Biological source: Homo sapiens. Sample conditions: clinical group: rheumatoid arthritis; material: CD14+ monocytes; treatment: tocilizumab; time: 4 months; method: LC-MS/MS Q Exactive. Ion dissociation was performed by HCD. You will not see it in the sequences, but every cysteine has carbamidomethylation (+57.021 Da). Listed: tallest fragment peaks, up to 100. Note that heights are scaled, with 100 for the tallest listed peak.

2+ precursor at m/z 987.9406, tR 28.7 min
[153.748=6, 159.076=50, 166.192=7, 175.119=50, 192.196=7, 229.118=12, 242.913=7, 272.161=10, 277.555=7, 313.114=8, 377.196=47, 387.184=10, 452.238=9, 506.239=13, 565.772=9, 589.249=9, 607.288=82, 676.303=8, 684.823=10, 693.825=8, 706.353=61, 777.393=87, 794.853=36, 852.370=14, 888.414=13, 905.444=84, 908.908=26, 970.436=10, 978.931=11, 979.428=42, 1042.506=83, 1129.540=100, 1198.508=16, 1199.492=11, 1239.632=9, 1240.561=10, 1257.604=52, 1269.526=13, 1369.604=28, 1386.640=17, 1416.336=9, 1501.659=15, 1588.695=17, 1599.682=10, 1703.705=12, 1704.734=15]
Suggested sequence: SALDSDEQSHQAVTEAMR
Conf.: almost certain, 99%
Chemical formula: C78H127N25O33S; Precursor error: -4.2 ppm; Explained intensity: 89%; Protein match: Unconventional myosin-Ig (MYO1G, B0I1T2); Measured neutral mass: 1973.867 Da
Peak assignments: 159.076 -> b2 | 175.119 -> y1 | 229.118 -> int LD | 272.161 -> b3 | 377.196 -> y3 | 387.184 -> b4 | 506.239 -> y4 | 589.249 -> b6 | 607.288 -> y5 | 684.823 -> y12-H2O++ | 693.825 -> y12++ | 706.353 -> y6 | 777.393 -> y7 | 794.853 -> y14++ | 852.370 -> y15++ | 888.414 -> y8-NH3 | 905.444 -> y8 | 908.908 -> y16++ | 978.931 -> p-H2O++ | 979.428 -> p-NH3++ | 1042.506 -> y9 | 1129.540 -> y10 | 1198.508 -> b11 | 1240.561 -> y11-NH3 | 1257.604 -> y11 | 1269.526 -> b12 | 1369.604 -> y12-NH3 | 1386.640 -> y12 | 1501.659 -> y13 | 1588.695 -> y14 | 1703.705 -> y15